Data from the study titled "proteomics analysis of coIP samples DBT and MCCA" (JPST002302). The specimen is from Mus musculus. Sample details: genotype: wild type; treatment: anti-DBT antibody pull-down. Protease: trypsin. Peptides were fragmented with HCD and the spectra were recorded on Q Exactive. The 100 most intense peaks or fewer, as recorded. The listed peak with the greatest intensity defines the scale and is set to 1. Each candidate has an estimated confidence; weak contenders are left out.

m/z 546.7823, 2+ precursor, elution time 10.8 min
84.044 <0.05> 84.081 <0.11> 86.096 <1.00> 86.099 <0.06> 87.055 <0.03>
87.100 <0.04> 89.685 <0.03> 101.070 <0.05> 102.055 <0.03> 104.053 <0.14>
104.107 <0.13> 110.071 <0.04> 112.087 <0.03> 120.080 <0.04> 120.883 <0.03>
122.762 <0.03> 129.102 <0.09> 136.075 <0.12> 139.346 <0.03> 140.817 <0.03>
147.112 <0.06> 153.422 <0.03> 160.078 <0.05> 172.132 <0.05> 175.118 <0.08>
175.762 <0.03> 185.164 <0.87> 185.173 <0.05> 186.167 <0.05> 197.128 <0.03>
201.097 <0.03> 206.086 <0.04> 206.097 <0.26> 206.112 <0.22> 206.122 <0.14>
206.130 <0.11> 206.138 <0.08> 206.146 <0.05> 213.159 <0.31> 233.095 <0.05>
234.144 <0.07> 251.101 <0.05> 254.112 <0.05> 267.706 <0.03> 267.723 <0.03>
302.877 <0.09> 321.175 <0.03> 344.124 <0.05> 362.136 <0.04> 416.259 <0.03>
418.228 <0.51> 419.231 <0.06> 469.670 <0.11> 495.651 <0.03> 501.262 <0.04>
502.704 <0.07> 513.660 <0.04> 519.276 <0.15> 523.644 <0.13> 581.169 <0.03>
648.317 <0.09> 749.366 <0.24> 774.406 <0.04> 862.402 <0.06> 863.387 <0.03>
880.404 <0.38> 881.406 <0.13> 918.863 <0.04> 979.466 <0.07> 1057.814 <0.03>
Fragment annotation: 147.112 y1 | 234.144 y2 | 321.175 y3 | 418.228 y4 | 519.276 y5 | 648.317 y6 | 749.366 y7 | 880.404 y8 | 979.466 y9 | 213.159 b2 | 129.102 y1-H2O | 501.262 y5-H2O | 862.402 y8-H2O | 185.164 a2 | 233.095 internal MT | 344.124 internal MTQ(+0.98)-H2O | 362.136 internal MTQ(+0.98) | 84.081 imm K-NH3 | 86.096 imm L/I | 104.053 imm M | 87.100 imm L/I isotope | 186.167 a2 isotope | 419.231 y4 isotope | 881.406 y8 isotope
Sequence: IVMTQ(+0.98)TPSSK (confident)
Chemical formula: C46H81N11O17S; Monoisotopic mass: 1091.5533 Da; Precursor mass error: -2.9 ppm; Explained intensity: 62%; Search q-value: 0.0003; Measured neutral mass: 1091.550 Da